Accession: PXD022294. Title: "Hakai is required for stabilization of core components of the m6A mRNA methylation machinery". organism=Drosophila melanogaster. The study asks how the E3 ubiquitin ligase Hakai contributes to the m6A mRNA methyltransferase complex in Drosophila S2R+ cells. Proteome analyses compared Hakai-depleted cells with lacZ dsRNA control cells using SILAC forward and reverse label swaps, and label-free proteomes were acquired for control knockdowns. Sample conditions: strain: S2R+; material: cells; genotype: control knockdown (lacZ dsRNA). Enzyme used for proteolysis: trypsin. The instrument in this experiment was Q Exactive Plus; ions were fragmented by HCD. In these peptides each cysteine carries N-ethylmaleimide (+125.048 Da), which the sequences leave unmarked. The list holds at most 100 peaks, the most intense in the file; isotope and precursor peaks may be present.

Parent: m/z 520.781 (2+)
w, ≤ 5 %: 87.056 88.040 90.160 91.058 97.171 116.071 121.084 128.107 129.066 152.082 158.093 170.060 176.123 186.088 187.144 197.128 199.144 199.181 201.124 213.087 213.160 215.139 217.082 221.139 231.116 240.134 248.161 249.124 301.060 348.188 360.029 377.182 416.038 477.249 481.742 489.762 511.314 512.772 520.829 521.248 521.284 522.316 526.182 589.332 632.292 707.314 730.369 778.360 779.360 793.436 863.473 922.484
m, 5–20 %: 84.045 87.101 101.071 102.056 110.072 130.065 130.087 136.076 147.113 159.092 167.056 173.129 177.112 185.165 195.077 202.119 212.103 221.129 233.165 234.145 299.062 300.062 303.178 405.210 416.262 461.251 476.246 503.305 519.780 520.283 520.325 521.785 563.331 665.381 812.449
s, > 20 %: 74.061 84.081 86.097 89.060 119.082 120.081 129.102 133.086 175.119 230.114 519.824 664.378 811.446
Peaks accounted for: 175.119 (y1 +R), 303.178 (y2 +Q), 416.262 (y3 +I), 563.331 (y4 +F), 664.378 (y5 +T), 811.446 (y6 +F), 230.114 (b2 +TQ), 377.182 (b3 +F), 158.093 (y1-NH3), 793.436 (y6-H2O), 922.484 (y7-NH3), 461.251 (y7-H2O^2+), 212.103 (b2-H2O), 213.087 (b2-NH3), 74.061 (a1), 202.119 (a2), 221.129 (internal FT-CO), 249.124 (internal FT), 84.045 (imm. Q-NH3), 86.097 (imm. L/I), 101.071 (imm. Q), 120.081 (imm. F), 87.101 (imm. L/I iso1), 121.084 (imm. F iso1), 176.123 (y1 iso1), 231.116 (b2 iso1), 665.381 (y5 iso1), 812.449 (y6 iso1)
Peptide matches:
#1 TQFTFIQR	confident, 99%
Theoretical neutral mass: 1039.5451 Da
Matched intensity: 47%
Bond coverage: 6 of 7
From protein: Pleckstrin homology domain-containing family F member 1 homolog (rush, O76902)
Location: 164-171
Species: Drosophila melanogaster
Measured neutral mass: 1039.547 Da
Order taken from the database: T1-Q2